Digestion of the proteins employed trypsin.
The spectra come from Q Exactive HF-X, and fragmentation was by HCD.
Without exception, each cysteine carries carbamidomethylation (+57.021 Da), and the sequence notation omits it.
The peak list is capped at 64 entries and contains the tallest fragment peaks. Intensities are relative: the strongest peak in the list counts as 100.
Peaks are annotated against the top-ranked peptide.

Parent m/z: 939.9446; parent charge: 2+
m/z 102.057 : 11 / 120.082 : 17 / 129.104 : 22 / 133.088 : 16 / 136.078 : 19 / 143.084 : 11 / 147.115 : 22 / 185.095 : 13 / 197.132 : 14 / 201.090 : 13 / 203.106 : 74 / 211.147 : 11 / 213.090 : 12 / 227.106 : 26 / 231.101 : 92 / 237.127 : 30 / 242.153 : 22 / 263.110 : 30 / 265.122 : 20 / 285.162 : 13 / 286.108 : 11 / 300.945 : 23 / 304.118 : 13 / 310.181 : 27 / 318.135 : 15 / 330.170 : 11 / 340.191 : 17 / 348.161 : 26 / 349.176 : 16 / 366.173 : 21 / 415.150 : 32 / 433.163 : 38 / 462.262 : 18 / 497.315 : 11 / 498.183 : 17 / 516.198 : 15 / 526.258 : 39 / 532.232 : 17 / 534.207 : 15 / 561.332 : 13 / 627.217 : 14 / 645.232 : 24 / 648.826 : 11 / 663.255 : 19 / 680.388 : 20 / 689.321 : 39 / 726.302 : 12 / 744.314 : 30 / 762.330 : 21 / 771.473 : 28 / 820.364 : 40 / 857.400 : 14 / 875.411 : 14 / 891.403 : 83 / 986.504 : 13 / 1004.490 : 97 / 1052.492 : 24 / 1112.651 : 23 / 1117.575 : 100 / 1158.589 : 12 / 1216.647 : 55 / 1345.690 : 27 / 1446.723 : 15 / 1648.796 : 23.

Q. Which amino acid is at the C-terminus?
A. K = lysine.

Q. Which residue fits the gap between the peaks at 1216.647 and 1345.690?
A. The step is 129.043; glutamate (E) has residue mass 129.043 and matches it.

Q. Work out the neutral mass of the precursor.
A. M = (m/z − 1.00728) × 2 = 1877.875 Da.

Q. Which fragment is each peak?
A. 147.115 -> y1 +K, 310.181 -> y2 +Y, 526.258 -> y4 +SE, 689.321 -> y5 +Y, 820.364 -> y6 +M, 891.403 -> y7 +A, 1004.490 -> y8 +I, 1117.575 -> y9 +I, 1216.647 -> y10 +V, 1345.690 -> y11 +E, 1648.796 -> y14 +SDT, 231.101 -> b2 +TE, 318.135 -> b3 +S, 433.163 -> b4 +D, 534.207 -> b5 +T, 663.255 -> b6 +E, 762.330 -> b7 +V, 875.411 -> b8 +I, 129.104 -> y1-H2O, 213.090 -> b2-H2O, 415.150 -> b4-H2O, 516.198 -> b5-H2O, 744.314 -> b7-H2O, 857.400 -> b8-H2O, 203.106 -> a2, 286.108 -> int. SDT-H2O, 304.118 -> int. SDT, 330.170 -> int. TEV, 102.057 -> imm E, 136.078 -> imm Y

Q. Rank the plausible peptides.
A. TESDTEVIIAMYSEYK (0.90)

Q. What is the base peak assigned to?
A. The signal at m/z 1117.575 is annotated y9: the last 9 residues (IIAMYSEYK), charge 1+.

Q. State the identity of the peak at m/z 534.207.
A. Ion: b5. m/z: 534.207. Corresponds to the first 5 residues (TESDT), charge 1+.